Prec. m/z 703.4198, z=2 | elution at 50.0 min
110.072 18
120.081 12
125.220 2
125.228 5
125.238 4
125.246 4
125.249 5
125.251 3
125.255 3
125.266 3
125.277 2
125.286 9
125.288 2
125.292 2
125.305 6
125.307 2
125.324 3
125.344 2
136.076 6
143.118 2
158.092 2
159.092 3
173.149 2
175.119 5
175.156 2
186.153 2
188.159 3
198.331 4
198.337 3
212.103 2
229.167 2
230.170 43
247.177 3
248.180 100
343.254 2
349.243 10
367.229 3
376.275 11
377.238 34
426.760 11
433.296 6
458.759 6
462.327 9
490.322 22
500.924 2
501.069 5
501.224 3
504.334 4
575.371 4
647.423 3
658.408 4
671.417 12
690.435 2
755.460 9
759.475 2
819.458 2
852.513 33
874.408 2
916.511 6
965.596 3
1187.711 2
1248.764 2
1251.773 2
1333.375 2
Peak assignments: {"y1 +K(+229.16)": 376.28, "y2 +G": 433.30, "y3 +A": 504.33, "y4 +A": 575.37, "y6 +PM(+15.99)": 819.46, "y7 +P": 916.51, "y7(2+)": 458.76, "b1 +(+229.16)-F": 377.24, "b2 +I": 490.32, "y5-64": 658.41, "y6-64": 755.46, "y7-64": 852.51, "y7-64(2+)": 426.76, "y8-64": 965.60, "a1": 349.24, "a2": 462.33, "precursor-64(2+)": 671.42, "F immonium": 120.08, "whole tag": 230.17}
Sequence: (+229.16)-FIPPM(+15.99)AAGK(+229.16)
Match confidence: 99%
Modified residues: a TMT 6/10/11-plex tag on the N-terminus, oxidation on M5 and a TMT 6/10/11-plex tag on K9; Elemental formula: C60[13C]8H110N12[15N]2O15S; Explained intensity: 49%; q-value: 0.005; Measured neutral mass: 1404.825 Da

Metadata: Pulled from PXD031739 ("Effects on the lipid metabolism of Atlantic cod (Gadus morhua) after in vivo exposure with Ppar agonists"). Sampled organism(s): Gadus morhua. Cleaved with trypsin. Fragment spectra were generated by HCD and measured on Q Exactive.